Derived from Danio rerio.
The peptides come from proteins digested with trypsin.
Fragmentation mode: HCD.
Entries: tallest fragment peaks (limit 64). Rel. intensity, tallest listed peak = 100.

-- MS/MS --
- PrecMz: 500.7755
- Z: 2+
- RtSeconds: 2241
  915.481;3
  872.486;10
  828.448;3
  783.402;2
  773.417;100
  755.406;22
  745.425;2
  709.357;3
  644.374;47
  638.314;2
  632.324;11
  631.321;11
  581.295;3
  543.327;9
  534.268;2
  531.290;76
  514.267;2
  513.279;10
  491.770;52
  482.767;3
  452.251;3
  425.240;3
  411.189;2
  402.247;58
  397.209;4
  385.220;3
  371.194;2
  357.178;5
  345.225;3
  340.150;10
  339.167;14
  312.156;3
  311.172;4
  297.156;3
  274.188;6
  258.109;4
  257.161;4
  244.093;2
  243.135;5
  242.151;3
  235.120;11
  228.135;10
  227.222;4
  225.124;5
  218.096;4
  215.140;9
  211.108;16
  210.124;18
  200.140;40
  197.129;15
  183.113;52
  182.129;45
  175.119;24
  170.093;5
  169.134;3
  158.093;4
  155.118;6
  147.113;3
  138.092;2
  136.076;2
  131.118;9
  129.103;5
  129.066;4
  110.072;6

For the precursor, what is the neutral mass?
Mass (neutral) 999.536 Da, computed as (m/z − 1.00728) × 2.

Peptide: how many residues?
Residues: 9.

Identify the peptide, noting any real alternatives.
QVEIEGAVR
Match confidence: 0.98
Next best: none in contention

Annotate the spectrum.
129.066: int. GA; 158.093: y1-NH3; 175.119: y1; 200.140: a2; 210.124: b2-H2O; 211.108: b2-NH3; 215.140: int. EI-CO; 225.124: int. EI-H2O; 228.135: b2; 243.135: int. EI; 257.161: y2-NH3; 258.109: int. EGA; 274.188: y2; 339.167: b3-H2O; 340.150: b3-NH3; 345.225: y3; 357.178: b3; 385.220: y4-NH3; 402.247: y4; 452.251: b4-H2O; 491.770: precursor-H2O^2+; 513.279: y5-H2O; 514.267: y5-NH3; 531.290: y5; 581.295: b5-H2O; 638.314: b6-H2O; 644.374: y6; 709.357: b7-H2O; 755.406: y7-H2O; 773.417: y7; 872.486: y8
Likely also present: LQEGGVSPVPHYSK, charge 3, m/z 499.93; its peaks: 147.113: y1; 242.151: b2; 371.194: b3; 397.209: y3; 534.268: y4; 631.321: y5